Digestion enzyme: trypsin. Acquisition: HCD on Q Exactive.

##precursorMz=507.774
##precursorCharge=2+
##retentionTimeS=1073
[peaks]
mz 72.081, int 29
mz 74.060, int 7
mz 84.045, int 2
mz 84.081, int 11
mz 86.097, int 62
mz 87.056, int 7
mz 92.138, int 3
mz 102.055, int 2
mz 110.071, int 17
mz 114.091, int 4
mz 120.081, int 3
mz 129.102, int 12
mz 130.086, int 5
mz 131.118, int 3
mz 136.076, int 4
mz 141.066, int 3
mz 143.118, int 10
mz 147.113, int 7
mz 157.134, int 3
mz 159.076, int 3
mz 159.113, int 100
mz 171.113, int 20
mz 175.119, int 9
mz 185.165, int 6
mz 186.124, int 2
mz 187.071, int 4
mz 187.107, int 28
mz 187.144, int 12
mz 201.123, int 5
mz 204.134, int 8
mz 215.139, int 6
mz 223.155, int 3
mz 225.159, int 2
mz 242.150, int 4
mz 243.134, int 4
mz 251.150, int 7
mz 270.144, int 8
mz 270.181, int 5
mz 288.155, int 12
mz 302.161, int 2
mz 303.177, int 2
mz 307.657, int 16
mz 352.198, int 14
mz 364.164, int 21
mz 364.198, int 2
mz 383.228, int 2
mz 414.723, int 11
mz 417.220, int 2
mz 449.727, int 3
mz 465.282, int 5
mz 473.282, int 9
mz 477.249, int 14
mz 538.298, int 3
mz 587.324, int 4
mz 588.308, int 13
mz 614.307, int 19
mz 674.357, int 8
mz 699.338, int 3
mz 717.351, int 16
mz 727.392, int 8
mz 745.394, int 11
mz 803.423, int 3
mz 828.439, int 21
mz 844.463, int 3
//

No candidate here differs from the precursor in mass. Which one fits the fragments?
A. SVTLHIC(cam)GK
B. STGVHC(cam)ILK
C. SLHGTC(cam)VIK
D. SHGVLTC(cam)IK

The answer is A.

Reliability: very high
Assigned peaks: 147.113 y1; 204.134 y2; 364.164 y3; 477.249 y4; 614.307 y5; 307.657 y5²⁺; 727.392 y6; 364.198 y6²⁺; 828.439 y7; 414.723 y7²⁺; 187.107 b2; 288.155 b3; 538.298 b5; 129.102 y1-H2O; 130.086 y1-NH3; 186.124 y2-H2O; 270.144 b3-H2O; 383.228 b4-H2O; 159.113 a2; 187.144 internal TL-CO; 201.123 internal VT; 215.139 internal TL; 223.155 internal LH-CO; 251.150 internal LH; 352.198 internal TLH; 465.282 internal TLHI; 72.081 imm. V; 74.060 imm. T; 84.081 imm. K-NH3; 86.097 imm. L/I; 110.071 imm. H